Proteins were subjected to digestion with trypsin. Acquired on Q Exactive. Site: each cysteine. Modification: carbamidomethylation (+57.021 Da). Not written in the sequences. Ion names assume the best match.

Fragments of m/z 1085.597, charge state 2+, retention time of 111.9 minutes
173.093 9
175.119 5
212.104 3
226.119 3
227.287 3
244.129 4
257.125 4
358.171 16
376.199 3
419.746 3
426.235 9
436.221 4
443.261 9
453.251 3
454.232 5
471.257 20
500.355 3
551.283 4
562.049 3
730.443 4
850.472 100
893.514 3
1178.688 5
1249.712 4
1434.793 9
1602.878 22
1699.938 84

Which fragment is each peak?
- b2, 173.093
- y1, 175.119
- b3-H2O, 226.119
- b3, 244.129
- internal-AAN, 257.125
- b4, 358.171
- a5, 443.261
- b5-H2O, 453.251
- b5-NH3, 454.232
- b5, 471.257
- y4, 500.355
- b6-NH3, 551.283
- y6, 730.443
- y16(2+), 850.472
- y7, 893.514
- y10, 1178.688
- y11, 1249.712
- y13, 1434.793
- y15, 1602.878
- y16, 1699.938

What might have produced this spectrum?
1) TAANLPPAGQATALYTELLVR (prob. 99%)

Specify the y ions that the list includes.
y1, y4, y6, y7, y10, y11, y13, y15 and y16.

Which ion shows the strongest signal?
For m/z 850.472, the assignment is y16(2+): the last 16 residues (PPAGQATALYTELLVR), charge 2+.

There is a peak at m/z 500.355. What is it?
Peak at m/z 500.355, assigned y4: the last 4 residues (LLVR), charge 1+.